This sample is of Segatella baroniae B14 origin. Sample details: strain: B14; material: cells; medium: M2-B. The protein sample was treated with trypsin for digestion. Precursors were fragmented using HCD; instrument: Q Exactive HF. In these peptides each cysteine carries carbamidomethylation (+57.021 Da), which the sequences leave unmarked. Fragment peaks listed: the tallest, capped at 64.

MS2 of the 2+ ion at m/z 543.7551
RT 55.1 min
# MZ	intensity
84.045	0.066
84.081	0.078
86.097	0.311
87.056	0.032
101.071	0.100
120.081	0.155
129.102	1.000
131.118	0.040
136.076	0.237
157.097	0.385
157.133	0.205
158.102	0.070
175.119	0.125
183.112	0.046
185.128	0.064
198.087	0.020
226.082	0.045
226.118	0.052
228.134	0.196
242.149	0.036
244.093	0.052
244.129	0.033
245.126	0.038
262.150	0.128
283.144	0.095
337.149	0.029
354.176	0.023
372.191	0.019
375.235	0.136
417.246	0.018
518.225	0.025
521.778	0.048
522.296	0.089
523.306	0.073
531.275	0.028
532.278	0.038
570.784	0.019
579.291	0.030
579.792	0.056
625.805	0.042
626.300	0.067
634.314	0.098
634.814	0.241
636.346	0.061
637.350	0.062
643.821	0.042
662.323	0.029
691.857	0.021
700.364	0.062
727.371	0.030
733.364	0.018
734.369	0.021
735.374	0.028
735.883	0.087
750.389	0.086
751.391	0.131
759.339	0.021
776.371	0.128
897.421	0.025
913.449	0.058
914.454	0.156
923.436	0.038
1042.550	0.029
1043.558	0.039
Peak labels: Imm-E-H2O = 84.045, Imm-L/I = 86.097, Imm-N = 87.056, Imm-F = 120.081, Imm-Y = 136.076, y1 = 175.119, a2 = 283.144, y3 = 417.246, y5 = 662.323, y6-NH3 = 759.339, y6 = 776.371, y7 = 923.436
Best candidate: YFNNMLER (confidence 99%)
Modifications: none
Molecular formula: C48H71N13O14S
Calculated mass: 1085.4964 Da
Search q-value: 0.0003
Source protein: Glutamate-1-semialdehyde 2,1-aminomutase (hemL, D8DTV2)
Protein's organism: Segatella baroniae
Order not shown by the fragments: N4-M5, L6-E7
Probable co-eluting peptide: GVALQDKYNNFISR/3 at m/z 542.29, with b2 = 157.097, b3 = 228.134, y2 = 262.150, y3 = 375.235, y5 = 636.346, y6 = 750.389, y7 = 913.449